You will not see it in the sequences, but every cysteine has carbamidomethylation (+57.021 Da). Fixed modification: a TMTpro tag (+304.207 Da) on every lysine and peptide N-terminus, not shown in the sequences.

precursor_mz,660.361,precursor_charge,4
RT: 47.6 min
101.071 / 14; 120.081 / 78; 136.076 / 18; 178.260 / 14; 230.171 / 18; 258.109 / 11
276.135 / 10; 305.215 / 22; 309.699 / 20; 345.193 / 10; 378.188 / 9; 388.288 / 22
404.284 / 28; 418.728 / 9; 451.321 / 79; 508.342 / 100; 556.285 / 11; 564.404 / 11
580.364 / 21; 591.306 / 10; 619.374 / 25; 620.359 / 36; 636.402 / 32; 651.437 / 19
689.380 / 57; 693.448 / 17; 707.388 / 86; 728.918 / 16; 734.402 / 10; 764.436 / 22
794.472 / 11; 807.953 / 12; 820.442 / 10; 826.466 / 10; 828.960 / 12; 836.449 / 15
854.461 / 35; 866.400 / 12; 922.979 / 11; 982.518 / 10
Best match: VSESFQEAKDDSAQGK
Estimated probability: 99%
Mods: only the fixed ones
Chemical formula: C95[13C]21H187N23[15N]6O39
Monoisotopic mass: 2637.4068 Da
Bond coverage: 12 of 15
Measured neutral mass: 2637.415 Da
Cleavage: one end was not made by the enzyme
Residues whose order the peaks leave open: S2-E3, S12-A13
Interpreted peaks: 101.071: immonium Q | 120.081: immonium F | 258.109: QE internal | 276.135: FQ internal | 305.215: whole tag | 404.284: b1 | 451.321: y1 | 508.342: y2 | 619.374: y3-NH3 | 620.359: b3 | 636.402: y3 | 689.380: b4-H2O | 707.388: b4 | 728.918: y8²⁺ | 734.402: AKDD internal | 764.436: y9²⁺ | 794.472: y5 | 807.953: b9²⁺ | 820.442: y10-NH3²⁺ | 826.466: a5 | 828.960: y10²⁺ | 836.449: b5-H2O | 854.461: b5 | 922.979: b11²⁺ | 982.518: b6

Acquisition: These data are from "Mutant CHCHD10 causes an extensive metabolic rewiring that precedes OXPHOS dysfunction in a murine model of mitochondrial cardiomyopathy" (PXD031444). The analysed material came from Mus musculus. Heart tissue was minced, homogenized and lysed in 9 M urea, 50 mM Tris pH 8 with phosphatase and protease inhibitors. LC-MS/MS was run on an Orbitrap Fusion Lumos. The protease used was trypsin. Fragmentation: HCD; instrument: Orbitrap Fusion Lumos.